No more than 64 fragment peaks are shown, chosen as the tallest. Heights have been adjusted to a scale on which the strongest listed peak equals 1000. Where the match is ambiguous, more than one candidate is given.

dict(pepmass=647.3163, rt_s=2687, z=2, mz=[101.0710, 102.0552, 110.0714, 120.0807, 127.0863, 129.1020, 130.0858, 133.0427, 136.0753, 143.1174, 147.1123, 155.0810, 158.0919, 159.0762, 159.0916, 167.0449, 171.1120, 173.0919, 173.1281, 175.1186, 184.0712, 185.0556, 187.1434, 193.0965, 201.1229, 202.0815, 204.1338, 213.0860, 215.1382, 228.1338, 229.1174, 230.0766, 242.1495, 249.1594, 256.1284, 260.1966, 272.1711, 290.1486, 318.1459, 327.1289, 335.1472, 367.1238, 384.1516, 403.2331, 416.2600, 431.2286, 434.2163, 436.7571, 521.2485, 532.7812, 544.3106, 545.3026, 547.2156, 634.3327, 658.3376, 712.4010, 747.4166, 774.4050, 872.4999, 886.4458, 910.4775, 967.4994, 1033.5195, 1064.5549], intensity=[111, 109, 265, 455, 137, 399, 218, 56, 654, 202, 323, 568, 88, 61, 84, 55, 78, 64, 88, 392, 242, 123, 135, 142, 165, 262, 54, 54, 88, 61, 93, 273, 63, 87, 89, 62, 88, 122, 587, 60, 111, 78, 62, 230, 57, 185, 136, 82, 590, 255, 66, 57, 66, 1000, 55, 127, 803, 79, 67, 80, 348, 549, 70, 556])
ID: NDPGYILSVC(+57.02)R [very strong, 99%]
Formula: C55H88N16O18S | Calculated mass: 1292.6183 Da | Cleavages seen: 9 of 10 | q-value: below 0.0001 | Neutral mass: 1292.618 Da
Annotation: 127.09 int PG-CO; 133.04 C(cam) immonium; 136.08 Y immonium; 155.08 int PG; 158.09 y1-NH3; 173.13 int LS-CO; 175.12 y1; 201.12 int LS; 202.08 a2; 213.09 int DP; 230.08 b2; 318.15 int PGY; 327.13 b3; 335.15 y2; 367.12 b4-NH3; 384.15 b4; 431.23 int PGYI; 434.22 y3; 521.25 y4; 532.78 y9^2+; 544.31 int PGYIL; 547.22 b5; 634.33 y5; 747.42 y6; 910.48 y7; 967.50 y8; 1064.55 y9

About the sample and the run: Sample organism: Phaeodactylum tricornutum. Sample conditions: material: cells. Digested with trypsin. Mass spectrometer: Q Exactive Plus.